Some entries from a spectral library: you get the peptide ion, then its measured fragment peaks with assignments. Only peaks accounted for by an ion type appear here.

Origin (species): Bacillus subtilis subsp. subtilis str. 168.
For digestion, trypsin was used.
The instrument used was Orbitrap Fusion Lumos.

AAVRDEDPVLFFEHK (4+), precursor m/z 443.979
120.081 34 imm. F
143.081 22 b2
169.133 10 int. PV-CO
197.128 6 int. PV
266.161 10 y2-H2O
267.109 5 int. EH
284.172 24 y2
339.524 15 y8(3+)
354.179 15 y5(2+)
379.177 17 b7(2+)
395.204 6 y3-H2O
410.721 22 y6(2+)
413.214 11 y3
414.177 5 int. FEH
427.704 19 b8(2+)
477.238 5 b9(2+)
508.782 33 y8(2+)
511.257 7 y12(3+)
544.279 100 y13(3+)
560.283 42 y4
567.958 67 y14(3+)
707.351 69 y5
739.337 6 b7-H2O
757.347 40 b7
820.435 57 y6
854.400 10 b8
953.469 11 b9
Probability: 99%

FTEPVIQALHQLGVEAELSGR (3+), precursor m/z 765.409
197.128 5 int. PV
221.128 15 a2
231.113 31 b2-H2O
249.123 14 b2
319.172 5 y3
360.156 24 b3-H2O
378.166 9 b3
432.257 8 y4
561.300 7 y5
632.336 11 y6
639.690 10 y18(3+)
682.704 7 y19(3+)
740.399 6 y14(2+)
759.407 8 precursor-H2O(3+)
761.379 15 y7
795.919 7 y15-NH3(2+)
804.429 11 y15(2+)
831.945 5 b15(2+)
860.448 4 y8
860.971 15 y16(2+)
917.469 20 y9
959.032 100 y18(2+)
1015.047 8 y19-NH3(2+)
1023.553 24 y19(2+)
1030.553 7 y10
1074.077 6 y20(2+)
1158.610 8 y11
1295.670 9 y12
Probability: 99%

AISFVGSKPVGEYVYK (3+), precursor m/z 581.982
120.081 2 imm. F
129.102 8 y1-H2O
136.076 4 imm. Y
147.113 3 y1
157.134 43 a2
185.128 18 b2
207.113 8 int. SF-CO
216.134 2 int. SK
235.108 8 int. SF
272.161 6 b3
310.176 4 y2
334.175 3 int. SFV
401.217 3 b4-H2O
477.750 2 y8(2+)
558.305 2 y15(3+)
572.305 3 y4
575.978 6 precursor-H2O(3+)
576.313 11 precursor-H2O(3+) iso1
585.312 2 y10(2+)
613.825 22 y11(2+)
663.359 22 y12(2+)
736.893 10 y13(2+)
737.394 11 y13(2+) iso1
758.371 6 y6
780.409 90 y14(2+)
780.910 100 y14(2+) iso1
954.492 13 y8
1226.637 3 y11
Probability: 99%